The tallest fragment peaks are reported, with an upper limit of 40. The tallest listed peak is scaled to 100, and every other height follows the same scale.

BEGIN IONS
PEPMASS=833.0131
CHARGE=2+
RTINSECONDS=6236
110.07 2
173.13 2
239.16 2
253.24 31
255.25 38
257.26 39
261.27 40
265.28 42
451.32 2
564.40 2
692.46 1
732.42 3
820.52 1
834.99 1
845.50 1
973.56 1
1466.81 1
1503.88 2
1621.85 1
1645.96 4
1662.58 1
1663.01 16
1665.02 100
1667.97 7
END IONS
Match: [TMTpro]-GQLELQQLK[TMTpro] - 90%
Modified residues: a TMTpro tag on the N-terminus and a TMTpro tag on K9
Elemental formula: C62[13C]14H131N15[15N]4O21
Precursor error: -0.1 ppm
Share of listed intensity explained: 33%
Backbone bonds with an ion: 5 of 8
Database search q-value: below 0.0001
Precursor neutral mass: 1664.012 Da
Explained peaks: y1 451.32; y2 564.40; y3 692.46; y4 820.52; b4 732.42; b5 845.50; b6 973.56; precursor 1665.02

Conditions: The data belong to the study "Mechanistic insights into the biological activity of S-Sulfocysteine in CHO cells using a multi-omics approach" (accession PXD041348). The sample is from Cricetulus griseus. Experimental condition: run type: fraction series; strain: CHO-K1 GS; material: cells; extract: tryptic peptides, high pH reversed-phase fraction; fraction: fraction 3. The protease used was trypsin. Measurements were performed with timsTOF Pro as the instrument.